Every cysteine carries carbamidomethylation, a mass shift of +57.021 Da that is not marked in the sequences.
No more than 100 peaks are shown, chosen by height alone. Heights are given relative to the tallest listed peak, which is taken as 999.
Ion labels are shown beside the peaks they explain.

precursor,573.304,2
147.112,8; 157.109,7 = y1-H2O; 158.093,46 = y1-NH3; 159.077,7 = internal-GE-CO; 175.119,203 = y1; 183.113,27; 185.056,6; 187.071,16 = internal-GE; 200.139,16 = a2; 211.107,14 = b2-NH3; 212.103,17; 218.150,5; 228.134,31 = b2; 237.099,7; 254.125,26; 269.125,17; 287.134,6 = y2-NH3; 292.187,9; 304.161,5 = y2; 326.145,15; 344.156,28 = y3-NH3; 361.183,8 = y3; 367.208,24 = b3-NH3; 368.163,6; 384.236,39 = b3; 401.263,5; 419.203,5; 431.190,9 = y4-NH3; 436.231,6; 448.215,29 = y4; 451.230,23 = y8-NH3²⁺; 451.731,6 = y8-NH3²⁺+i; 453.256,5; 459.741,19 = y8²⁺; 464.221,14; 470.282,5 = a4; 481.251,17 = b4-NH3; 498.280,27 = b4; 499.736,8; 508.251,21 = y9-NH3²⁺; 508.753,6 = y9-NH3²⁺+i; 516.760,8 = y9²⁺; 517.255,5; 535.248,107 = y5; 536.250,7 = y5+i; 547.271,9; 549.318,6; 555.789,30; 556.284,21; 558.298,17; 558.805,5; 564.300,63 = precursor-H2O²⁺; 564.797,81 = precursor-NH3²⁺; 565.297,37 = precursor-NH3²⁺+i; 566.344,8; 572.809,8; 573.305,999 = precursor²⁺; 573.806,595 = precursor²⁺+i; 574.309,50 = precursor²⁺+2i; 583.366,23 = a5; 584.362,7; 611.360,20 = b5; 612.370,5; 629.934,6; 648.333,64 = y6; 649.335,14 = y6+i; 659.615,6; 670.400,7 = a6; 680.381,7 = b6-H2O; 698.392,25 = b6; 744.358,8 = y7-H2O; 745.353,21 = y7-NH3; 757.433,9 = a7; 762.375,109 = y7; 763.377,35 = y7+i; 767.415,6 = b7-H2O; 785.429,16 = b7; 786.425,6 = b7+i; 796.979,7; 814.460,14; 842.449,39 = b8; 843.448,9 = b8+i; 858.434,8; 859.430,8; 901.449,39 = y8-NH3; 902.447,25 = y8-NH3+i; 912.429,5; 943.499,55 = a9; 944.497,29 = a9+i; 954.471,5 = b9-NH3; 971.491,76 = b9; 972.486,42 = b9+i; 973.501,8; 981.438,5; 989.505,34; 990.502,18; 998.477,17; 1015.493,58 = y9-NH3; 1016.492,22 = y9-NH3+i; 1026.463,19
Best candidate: LNRNLSSGER 0.99
Modified residues: none; Calculated mass: 1144.5949 Da; Intensity explained: 88%; Species: Equus caballus; Precursor neutral mass: 1144.593 Da; Cleavage: one end was not made by the enzyme; Stretches of unproven order: none

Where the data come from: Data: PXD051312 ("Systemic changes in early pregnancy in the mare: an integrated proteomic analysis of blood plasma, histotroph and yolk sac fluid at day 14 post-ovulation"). Species of origin: Equus caballus. The digestion used trypsin. The spectra were recorded with HCD fragmentation.